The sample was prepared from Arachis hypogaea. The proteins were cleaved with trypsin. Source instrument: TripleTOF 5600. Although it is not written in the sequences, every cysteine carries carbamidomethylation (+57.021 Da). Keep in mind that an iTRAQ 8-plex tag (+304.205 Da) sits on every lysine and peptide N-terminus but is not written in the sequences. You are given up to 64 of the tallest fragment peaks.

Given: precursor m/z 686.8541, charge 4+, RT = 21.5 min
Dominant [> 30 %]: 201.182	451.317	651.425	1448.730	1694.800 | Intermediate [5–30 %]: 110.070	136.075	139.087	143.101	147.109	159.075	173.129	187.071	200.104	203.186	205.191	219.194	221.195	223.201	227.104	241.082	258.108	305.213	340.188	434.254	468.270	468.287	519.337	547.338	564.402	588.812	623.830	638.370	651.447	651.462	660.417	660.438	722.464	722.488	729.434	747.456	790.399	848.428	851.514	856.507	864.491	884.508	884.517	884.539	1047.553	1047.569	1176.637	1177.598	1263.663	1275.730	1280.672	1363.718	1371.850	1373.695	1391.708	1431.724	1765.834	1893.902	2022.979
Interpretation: ELISHYESQGMDAQEASIK
Confidence: confident, 99%
Modifications: only the fixed ones
Calculated monoisotopic mass: 2743.3948 Da
Mass error: -2.7 ppm
Bonds covered: 18 of 18
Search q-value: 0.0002
Precursor neutral mass: 2743.387 Da
Ion assignments: 110.07 [immonium H], 136.08 [immonium Y], 159.08 [int(AS)], 187.07 [int(DA)], 200.10 [int(AQ)], 258.11 [int(QE)], 305.21 [whole tag], 434.25 [b1], 451.32 [y1], 519.34 [a2], 547.34 [b2], 564.40 [y2], 588.81 [b7++], 651.43 [y3], 660.42 [b3], 722.46 [y4], 729.43 [b4-H2O], 747.46 [b4], 790.40 [b11++], 851.51 [y5], 884.52 [b5], 1047.57 [b6], 1176.64 [b7], 1263.66 [b8], 1363.72 [a9], 1373.70 [b9-H2O], 1391.71 [b9], 1431.72 [b10-NH3], 1448.73 [b10], 1694.80 [b12], 1765.83 [b13], 1893.90 [b14]